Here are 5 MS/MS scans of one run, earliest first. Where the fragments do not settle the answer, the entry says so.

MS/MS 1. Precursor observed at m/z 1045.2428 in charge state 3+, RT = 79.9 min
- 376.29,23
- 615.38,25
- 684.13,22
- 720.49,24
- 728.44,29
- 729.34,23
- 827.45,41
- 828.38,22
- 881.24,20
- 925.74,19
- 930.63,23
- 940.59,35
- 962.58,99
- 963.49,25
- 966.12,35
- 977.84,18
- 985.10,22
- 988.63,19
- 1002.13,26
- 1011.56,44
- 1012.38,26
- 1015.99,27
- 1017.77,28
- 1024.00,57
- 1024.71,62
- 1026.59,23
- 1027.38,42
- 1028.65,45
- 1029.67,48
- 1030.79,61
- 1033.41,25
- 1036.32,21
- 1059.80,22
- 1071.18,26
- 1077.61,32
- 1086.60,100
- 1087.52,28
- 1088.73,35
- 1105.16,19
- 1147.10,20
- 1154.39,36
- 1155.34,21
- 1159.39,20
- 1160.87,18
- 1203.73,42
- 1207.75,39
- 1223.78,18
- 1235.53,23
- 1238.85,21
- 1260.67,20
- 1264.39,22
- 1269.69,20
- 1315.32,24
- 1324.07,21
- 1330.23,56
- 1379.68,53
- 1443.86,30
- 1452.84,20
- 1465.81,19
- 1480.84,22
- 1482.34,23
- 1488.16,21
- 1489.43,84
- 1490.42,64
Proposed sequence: [TMT6plex]-EQQIVIQSS[Formyl]GGLSK[TMT6plex]DDIENMVK[TMT6plex]
Conf.: 30%
Alternative assignments: [TMT6plex]-EQQIVIQSSGGLS[Formyl]K[TMT6plex]DDIENMVK[TMT6plex] (30%); [TMT6plex]-EQQIVIQS[Formyl]SGGLSK[TMT6plex]DDIENMVK[TMT6plex] (25%)
Too few site-determining ions to place the modification firmly.
Species: Mus musculus
Marked peaks for the leading candidate:
- 376.29,23 <y1>
- 615.38,25 <b3>
- 684.13,22 <none>
- 720.49,24 <y4>
- 728.44,29 <b4>
- 729.34,23 <none>
- 827.45,41 <b5>
- 828.38,22 <b5 M+1>
- 881.24,20 <none>
- 925.74,19 <none>
- 930.63,23 <none>
- 940.59,35 <b6>
- 962.58,99 <y6>
- 963.49,25 <y6 M+1>
- 966.12,35 <none>
- 977.84,18 <none>
- 985.10,22 <none>
- 988.63,19 <none>
- 1002.13,26 <none>
- 1011.56,44 <none>
- 1012.38,26 <none>
- 1015.99,27 <none>
- 1017.77,28 <none>
- 1024.00,57 <none>
- 1024.71,62 <none>
- 1026.59,23 <none>
- 1027.38,42 <none>
- 1028.65,45 <none>
- 1029.67,48 <none>
- 1030.79,61 <none>
- 1033.41,25 <none>
- 1036.32,21 <none>
- 1059.80,22 <none>
- 1071.18,26 <none>
- 1077.61,32 <y7>
- 1086.60,100 <b16++>
- 1087.52,28 <none>
- 1088.73,35 <none>
- 1105.16,19 <none>
- 1147.10,20 <none>
- 1154.39,36 <y17++>
- 1155.34,21 <none>
- 1159.39,20 <none>
- 1160.87,18 <none>
- 1203.73,42 <y18++>
- 1207.75,39 <b18++>
- 1223.78,18 <none>
- 1235.53,23 <none>
- 1238.85,21 <none>
- 1260.67,20 <y19++>
- 1264.39,22 <none>
- 1269.69,20 <none>
- 1315.32,24 <y20-H2O++>
- 1324.07,21 <none>
- 1330.23,56 <b20++>
- 1379.68,53 <b21++>
- 1443.86,30 <none>
- 1452.84,20 <none>
- 1465.81,19 <none>
- 1480.84,22 <b12-NH3>
- 1482.34,23 <none>
- 1488.16,21 <none>
- 1489.43,84 <none>
- 1490.42,64 <none>

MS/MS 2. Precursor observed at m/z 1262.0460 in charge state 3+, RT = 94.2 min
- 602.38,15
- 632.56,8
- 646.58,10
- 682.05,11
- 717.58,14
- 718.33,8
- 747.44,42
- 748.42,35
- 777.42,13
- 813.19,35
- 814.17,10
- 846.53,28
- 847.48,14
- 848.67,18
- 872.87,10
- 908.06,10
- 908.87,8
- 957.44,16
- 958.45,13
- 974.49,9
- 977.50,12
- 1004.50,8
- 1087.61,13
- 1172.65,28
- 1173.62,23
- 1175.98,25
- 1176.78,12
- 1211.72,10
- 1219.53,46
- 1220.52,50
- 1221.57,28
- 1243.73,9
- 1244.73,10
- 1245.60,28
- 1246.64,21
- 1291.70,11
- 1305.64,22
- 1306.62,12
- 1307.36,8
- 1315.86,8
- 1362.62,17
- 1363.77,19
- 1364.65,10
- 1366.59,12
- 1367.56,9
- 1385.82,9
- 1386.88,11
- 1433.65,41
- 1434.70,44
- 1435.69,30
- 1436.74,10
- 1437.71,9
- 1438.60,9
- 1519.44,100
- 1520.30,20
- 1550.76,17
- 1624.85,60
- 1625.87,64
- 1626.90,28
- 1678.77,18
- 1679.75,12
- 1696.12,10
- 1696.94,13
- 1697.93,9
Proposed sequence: [TMT6plex]-AFLADPSAFAAAAPAAAATTAAPAAAAAPAK[TMT6plex]AEAK[TMT6plex] as its M+1 isotope
Conf.: 90%
Chemical formula: C163[13C]12H279N40[15N]3O49
Bonds covered: 12 of 34
Species: Mus musculus
Marked peaks:
- 602.38,15 <none>
- 632.56,8 <none>
- 646.58,10 <none>
- 682.05,11 <none>
- 717.58,14 <none>
- 718.33,8 <none>
- 747.44,42 <b5>
- 748.42,35 <none>
- 777.42,13 <none>
- 813.19,35 <y13++>
- 814.17,10 <none>
- 846.53,28 <none>
- 847.48,14 <none>
- 848.67,18 <y14++>
- 872.87,10 <b17++ or y26-H2O+++>
- 908.06,10 <b18++>
- 908.87,8 <none>
- 957.44,16 <none>
- 958.45,13 <none>
- 974.49,9 <none>
- 977.50,12 <none>
- 1004.50,8 <y5>
- 1087.61,13 <none>
- 1172.65,28 <y7>
- 1173.62,23 <y7 M+1>
- 1175.98,25 <none>
- 1176.78,12 <none>
- 1211.72,10 <none>
- 1219.53,46 <none>
- 1220.52,50 <b10>
- 1221.57,28 <b10 M+1>
- 1243.73,9 <y8>
- 1244.73,10 <none>
- 1245.60,28 <none>
- 1246.64,21 <none>
- 1291.70,11 <b11>
- 1305.64,22 <none>
- 1306.62,12 <none>
- 1307.36,8 <none>
- 1315.86,8 <none>
- 1362.62,17 <b12>
- 1363.77,19 <none>
- 1364.65,10 <none>
- 1366.59,12 <none>
- 1367.56,9 <none>
- 1385.82,9 <y10>
- 1386.88,11 <none>
- 1433.65,41 <b13>
- 1434.70,44 <b13 M+1>
- 1435.69,30 <none>
- 1436.74,10 <none>
- 1437.71,9 <none>
- 1438.60,9 <none>
- 1519.44,100 <none>
- 1520.30,20 <none>
- 1550.76,17 <none>
- 1624.85,60 <y13>
- 1625.87,64 <y13 M+1>
- 1626.90,28 <none>
- 1678.77,18 <none>
- 1679.75,12 <none>
- 1696.12,10 <none>
- 1696.94,13 <none>
- 1697.93,9 <none>

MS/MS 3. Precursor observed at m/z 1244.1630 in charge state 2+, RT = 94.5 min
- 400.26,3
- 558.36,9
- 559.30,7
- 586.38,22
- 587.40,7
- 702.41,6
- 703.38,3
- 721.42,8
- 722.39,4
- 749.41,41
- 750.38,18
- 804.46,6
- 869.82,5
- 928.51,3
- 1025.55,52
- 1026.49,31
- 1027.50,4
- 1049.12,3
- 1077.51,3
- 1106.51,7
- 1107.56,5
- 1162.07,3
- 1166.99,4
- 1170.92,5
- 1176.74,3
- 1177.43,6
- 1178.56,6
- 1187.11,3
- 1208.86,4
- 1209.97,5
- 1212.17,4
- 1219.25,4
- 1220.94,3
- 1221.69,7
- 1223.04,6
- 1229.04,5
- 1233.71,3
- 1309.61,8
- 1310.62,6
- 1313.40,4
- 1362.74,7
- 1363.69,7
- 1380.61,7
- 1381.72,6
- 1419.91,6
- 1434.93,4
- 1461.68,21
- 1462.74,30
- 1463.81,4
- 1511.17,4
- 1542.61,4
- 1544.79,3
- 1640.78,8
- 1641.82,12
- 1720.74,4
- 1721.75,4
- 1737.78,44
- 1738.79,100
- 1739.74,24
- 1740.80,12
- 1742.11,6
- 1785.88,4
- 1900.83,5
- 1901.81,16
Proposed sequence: [TMT6plex]-LGWYPPYAAN[Deamidated]VPPEAYVPPR
Conf.: 60%
Alternative assignments: [TMT6plex]-LGWYPPYAANVPPEAYVPPR as its M+1 isotope (30%)
The extra dalton could be deamidation or an isotope peak.
Species: Mus musculus
Marked peaks for the leading candidate:
- 400.26,3 <b2>
- 558.36,9 <a3>
- 559.30,7 <none>
- 586.38,22 <b3>
- 587.40,7 <b3 M+1>
- 702.41,6 <y6>
- 703.38,3 <y6 M+1>
- 721.42,8 <a4>
- 722.39,4 <none>
- 749.41,41 <b4>
- 750.38,18 <b4 M+1>
- 804.46,6 <none>
- 869.82,5 <none>
- 928.51,3 <y8>
- 1025.55,52 <y9>
- 1026.49,31 <y9 M+1>
- 1027.50,4 <none>
- 1049.12,3 <none>
- 1077.51,3 <none>
- 1106.51,7 <none>
- 1107.56,5 <none>
- 1162.07,3 <none>
- 1166.99,4 <none>
- 1170.92,5 <none>
- 1176.74,3 <none>
- 1177.43,6 <none>
- 1178.56,6 <none>
- 1187.11,3 <none>
- 1208.86,4 <none>
- 1209.97,5 <none>
- 1212.17,4 <none>
- 1219.25,4 <none>
- 1220.94,3 <none>
- 1221.69,7 <y11-H2O>
- 1223.04,6 <none>
- 1229.04,5 <none>
- 1233.71,3 <none>
- 1309.61,8 <none>
- 1310.62,6 <none>
- 1313.40,4 <none>
- 1362.74,7 <none>
- 1363.69,7 <none>
- 1380.61,7 <none>
- 1381.72,6 <none>
- 1419.91,6 <none>
- 1434.93,4 <none>
- 1461.68,21 <none>
- 1462.74,30 <b11>
- 1463.81,4 <b11 M+1>
- 1511.17,4 <none>
- 1542.61,4 <none>
- 1544.79,3 <y14>
- 1640.78,8 <none>
- 1641.82,12 <y15>
- 1720.74,4 <none>
- 1721.75,4 <none>
- 1737.78,44 <none>
- 1738.79,100 <y16>
- 1739.74,24 <y16 M+1>
- 1740.80,12 <none>
- 1742.11,6 <none>
- 1785.88,4 <b14>
- 1900.83,5 <none>
- 1901.81,16 <y17>

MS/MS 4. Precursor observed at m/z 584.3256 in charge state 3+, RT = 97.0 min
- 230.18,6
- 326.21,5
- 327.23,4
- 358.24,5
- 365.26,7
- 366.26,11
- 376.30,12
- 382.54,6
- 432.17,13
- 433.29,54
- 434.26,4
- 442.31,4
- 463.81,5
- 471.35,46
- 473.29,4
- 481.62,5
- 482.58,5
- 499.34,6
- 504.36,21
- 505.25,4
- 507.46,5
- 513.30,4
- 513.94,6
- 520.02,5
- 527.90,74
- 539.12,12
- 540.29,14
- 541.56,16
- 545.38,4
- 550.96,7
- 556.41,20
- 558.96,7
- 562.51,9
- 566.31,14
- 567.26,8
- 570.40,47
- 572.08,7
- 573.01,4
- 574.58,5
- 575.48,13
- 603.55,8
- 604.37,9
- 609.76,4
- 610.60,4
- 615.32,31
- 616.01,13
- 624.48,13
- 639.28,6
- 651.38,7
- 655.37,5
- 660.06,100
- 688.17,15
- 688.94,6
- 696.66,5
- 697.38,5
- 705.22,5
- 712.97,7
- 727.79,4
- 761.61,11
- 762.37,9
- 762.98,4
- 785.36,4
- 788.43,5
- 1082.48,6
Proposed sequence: NLVDPFVEVSFAGK[TMT6plex]
Conf.: 90%
Chemical formula: C79[13C]4H128N17[15N]O23
Mass error: +2.6 ppm
Bonds covered: 9 of 13
Marked peaks:
- 230.18,6 <none>
- 326.21,5 <none>
- 327.23,4 <none>
- 358.24,5 <y1-H2O>
- 365.26,7 <none>
- 366.26,11 <none>
- 376.30,12 <y1>
- 382.54,6 <none>
- 432.17,13 <none>
- 433.29,54 <y2>
- 434.26,4 <y2 M+1>
- 442.31,4 <b4>
- 463.81,5 <none>
- 471.35,46 <none>
- 473.29,4 <none>
- 481.62,5 <none>
- 482.58,5 <none>
- 499.34,6 <none>
- 504.36,21 <y3>
- 505.25,4 <y3 M+1>
- 507.46,5 <b9++>
- 513.30,4 <none>
- 513.94,6 <none>
- 520.02,5 <none>
- 527.90,74 <none>
- 539.12,12 <b5>
- 540.29,14 <none>
- 541.56,16 <none>
- 545.38,4 <none>
- 550.96,7 <b10++>
- 556.41,20 <none>
- 558.96,7 <none>
- 562.51,9 <none>
- 566.31,14 <none>
- 567.26,8 <none>
- 570.40,47 <none>
- 572.08,7 <none>
- 573.01,4 <none>
- 574.58,5 <none>
- 575.48,13 <none>
- 603.55,8 <none>
- 604.37,9 <none>
- 609.76,4 <none>
- 610.60,4 <none>
- 615.32,31 <b11-H2O++>
- 616.01,13 <none>
- 624.48,13 <b11++>
- 639.28,6 <none>
- 651.38,7 <y4>
- 655.37,5 <y10++>
- 660.06,100 <b12++>
- 688.17,15 <b13++>
- 688.94,6 <none>
- 696.66,5 <none>
- 697.38,5 <none>
- 705.22,5 <none>
- 712.97,7 <y11++>
- 727.79,4 <none>
- 761.61,11 <none>
- 762.37,9 <none>
- 762.98,4 <none>
- 785.36,4 <b7>
- 788.43,5 <none>
- 1082.48,6 <none>

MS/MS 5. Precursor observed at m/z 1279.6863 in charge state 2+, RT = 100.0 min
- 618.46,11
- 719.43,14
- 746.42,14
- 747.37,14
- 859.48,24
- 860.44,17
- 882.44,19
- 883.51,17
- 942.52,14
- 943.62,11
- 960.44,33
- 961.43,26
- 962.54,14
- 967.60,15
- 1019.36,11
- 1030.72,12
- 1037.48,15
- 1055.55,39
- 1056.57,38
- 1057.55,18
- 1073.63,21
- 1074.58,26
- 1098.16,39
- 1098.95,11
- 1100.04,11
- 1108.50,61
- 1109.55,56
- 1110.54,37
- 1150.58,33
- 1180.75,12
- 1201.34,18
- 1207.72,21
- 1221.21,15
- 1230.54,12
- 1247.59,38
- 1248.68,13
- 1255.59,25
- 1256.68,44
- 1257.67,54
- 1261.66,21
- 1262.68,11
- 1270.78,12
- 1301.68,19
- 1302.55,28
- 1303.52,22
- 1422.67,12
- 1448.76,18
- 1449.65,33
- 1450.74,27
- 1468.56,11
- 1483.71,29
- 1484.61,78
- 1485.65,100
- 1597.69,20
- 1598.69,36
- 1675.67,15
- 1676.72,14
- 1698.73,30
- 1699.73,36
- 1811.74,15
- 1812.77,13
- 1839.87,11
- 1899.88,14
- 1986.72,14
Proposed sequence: [TMT6plex]-ITQSSLTIC[Nethylmaleimide]FPEYTGANK[TMT6plex] as its M+2 isotope
Conf.: 98%
Chemical formula: C109[13C]8H184N24[15N]2O35S
Bonds covered: 9 of 17
Species: Mus musculus
Marked peaks:
- 618.46,11 <y4>
- 719.43,14 <y5>
- 746.42,14 <b5>
- 747.37,14 <none>
- 859.48,24 <b6>
- 860.44,17 <none>
- 882.44,19 <y6>
- 883.51,17 <none>
- 942.52,14 <b7-H2O>
- 943.62,11 <none>
- 960.44,33 <b7>
- 961.43,26 <none>
- 962.54,14 <none>
- 967.60,15 <none>
- 1019.36,11 <none>
- 1030.72,12 <none>
- 1037.48,15 <none>
- 1055.55,39 <b8-H2O>
- 1056.57,38 <none>
- 1057.55,18 <none>
- 1073.63,21 <b8>
- 1074.58,26 <none>
- 1098.16,39 <none>
- 1098.95,11 <none>
- 1100.04,11 <none>
- 1108.50,61 <y8>
- 1109.55,56 <none>
- 1110.54,37 <none>
- 1150.58,33 <none>
- 1180.75,12 <none>
- 1201.34,18 <none>
- 1207.72,21 <none>
- 1221.21,15 <none>
- 1230.54,12 <none>
- 1247.59,38 <none>
- 1248.68,13 <none>
- 1255.59,25 <y9>
- 1256.68,44 <none>
- 1257.67,54 <none>
- 1261.66,21 <none>
- 1262.68,11 <none>
- 1270.78,12 <none>
- 1301.68,19 <b9>
- 1302.55,28 <none>
- 1303.52,22 <none>
- 1422.67,12 <none>
- 1448.76,18 <b10>
- 1449.65,33 <none>
- 1450.74,27 <none>
- 1468.56,11 <none>
- 1483.71,29 <y10>
- 1484.61,78 <none>
- 1485.65,100 <none>
- 1597.69,20 <none>
- 1598.69,36 <none>
- 1675.67,15 <none>
- 1676.72,14 <none>
- 1698.73,30 <none>
- 1699.73,36 <none>
- 1811.74,15 <none>
- 1812.77,13 <none>
- 1839.87,11 <none>
- 1899.88,14 <none>
- 1986.72,14 <none>

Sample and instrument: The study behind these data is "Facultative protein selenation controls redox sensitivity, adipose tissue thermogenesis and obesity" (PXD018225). This sample is of Mus musculus origin. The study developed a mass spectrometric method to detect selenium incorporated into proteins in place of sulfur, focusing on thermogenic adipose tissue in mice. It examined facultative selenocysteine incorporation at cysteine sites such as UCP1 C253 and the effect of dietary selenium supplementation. Tissue homogenized with TCEP and iodoacetamide or NEM alkylation, LysC/trypsin digestion, C18 SPE; nanoLC C18 180 min gradient, data-dependent MS/MS on Orbitrap (Fusion/Velos), some experiments with TMT SPS-MS3 quantitation. For digestion, trypsin was used. Precursors were fragmented using CID; instrument: LTQ Orbitrap Velos. MS2 resolution: low (0.5 m/z tolerance).